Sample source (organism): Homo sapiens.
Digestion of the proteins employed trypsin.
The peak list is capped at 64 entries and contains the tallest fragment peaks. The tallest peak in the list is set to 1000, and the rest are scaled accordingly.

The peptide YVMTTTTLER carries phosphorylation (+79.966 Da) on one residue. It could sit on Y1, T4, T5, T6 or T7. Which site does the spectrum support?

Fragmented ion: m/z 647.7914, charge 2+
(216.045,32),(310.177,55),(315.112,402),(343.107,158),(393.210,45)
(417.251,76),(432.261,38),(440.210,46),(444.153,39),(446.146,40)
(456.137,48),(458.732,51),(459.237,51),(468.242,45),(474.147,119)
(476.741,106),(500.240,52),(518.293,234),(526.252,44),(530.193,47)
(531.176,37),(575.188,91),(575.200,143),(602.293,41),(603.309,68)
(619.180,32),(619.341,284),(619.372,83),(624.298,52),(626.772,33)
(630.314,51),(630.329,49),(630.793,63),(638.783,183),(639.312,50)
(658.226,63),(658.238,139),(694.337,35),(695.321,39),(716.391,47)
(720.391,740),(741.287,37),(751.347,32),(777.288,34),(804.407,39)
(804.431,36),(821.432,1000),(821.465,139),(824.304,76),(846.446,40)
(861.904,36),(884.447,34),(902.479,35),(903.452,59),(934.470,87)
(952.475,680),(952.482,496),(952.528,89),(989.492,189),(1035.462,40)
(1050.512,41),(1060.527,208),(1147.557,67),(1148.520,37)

Localized to Y1: Y[Phospho]VMTTTTLER. Ion(s) b2 at 343.107, y7 at 821.432 and y8 at 952.475: match for Y1, no match for T4. Agreement with y6 at 720.391, y7 at 821.432 and y8 at 952.475 is found for Y1 but not for T5. The fragment evidence, y6 at 720.391, y7 at 821.432 and y8 at 952.475, agrees with Y1 but not with T6.

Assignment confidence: 99%
Annotation: 216.045 -> a1, 310.177 -> y5^2+, 315.112 -> a2, 343.107 -> b2, 417.251 -> y3, 446.146 -> a3, 456.137 -> b3-H2O, 474.147 -> b3, 476.741 -> y8^2+, 518.293 -> y4, 575.188 -> b4, 619.341 -> y5, 638.783 -> precursor-H2O^2+, 658.226 -> b5-H2O, 720.391 -> y6, 777.288 -> b6, 804.407 -> y7-NH3, 821.432 -> y7, 934.470 -> y8-H2O, 952.475 -> y8